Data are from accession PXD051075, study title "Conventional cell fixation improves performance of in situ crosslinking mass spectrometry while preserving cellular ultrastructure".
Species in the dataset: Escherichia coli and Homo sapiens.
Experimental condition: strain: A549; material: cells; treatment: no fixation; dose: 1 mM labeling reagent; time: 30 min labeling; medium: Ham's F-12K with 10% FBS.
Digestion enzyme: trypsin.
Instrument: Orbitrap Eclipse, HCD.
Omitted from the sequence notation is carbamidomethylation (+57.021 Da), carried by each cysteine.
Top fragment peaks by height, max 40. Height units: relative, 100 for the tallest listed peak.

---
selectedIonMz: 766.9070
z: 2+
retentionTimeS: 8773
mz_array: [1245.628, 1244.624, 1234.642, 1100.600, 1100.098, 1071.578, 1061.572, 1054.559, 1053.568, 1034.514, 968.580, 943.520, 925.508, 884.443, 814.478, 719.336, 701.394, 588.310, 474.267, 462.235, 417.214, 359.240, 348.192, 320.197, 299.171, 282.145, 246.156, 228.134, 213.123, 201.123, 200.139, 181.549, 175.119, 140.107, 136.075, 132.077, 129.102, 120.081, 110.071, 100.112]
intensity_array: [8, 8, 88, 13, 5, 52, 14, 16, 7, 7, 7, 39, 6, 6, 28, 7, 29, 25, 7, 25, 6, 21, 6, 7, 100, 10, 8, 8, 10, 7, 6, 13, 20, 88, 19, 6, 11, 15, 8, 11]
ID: NK[Propionyl]YQELINDIAR
Assignment confidence: probable
Lower-ranked matches: nothing close
Molecular formula: C67H109N19O22
Precursor error: -0.0 ppm
Share of listed intensity explained: 69%
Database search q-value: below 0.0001
Source protein: Ras GTPase-activating-like protein IQGAP1 (IQGAP1, P46940)
Organism: Homo sapiens
Neutral mass: 1531.799 Da
Peak labels:
175.119: y1 +R
246.156: y2 +A
359.240: y3 +I
474.267: y4 +D
588.310: y5 +N
701.394: y6 +I
814.478: y7 +L
943.520: y8 +E
1071.578: y9 +Q
1234.642: y10 +Y
299.171: b2 +NK[Propionyl]
462.235: b3 +Y
719.336: b5 +QE
925.508: y8-H2O
1053.568: y9-H2O
1054.559: y9-NH3
282.145: b2-NH3
200.139: int(IN-CO)
228.134: int(IN)
320.197: int(K[Propionyl]Y-CO)
348.192: int(K[Propionyl]Y)
136.075: immonium Y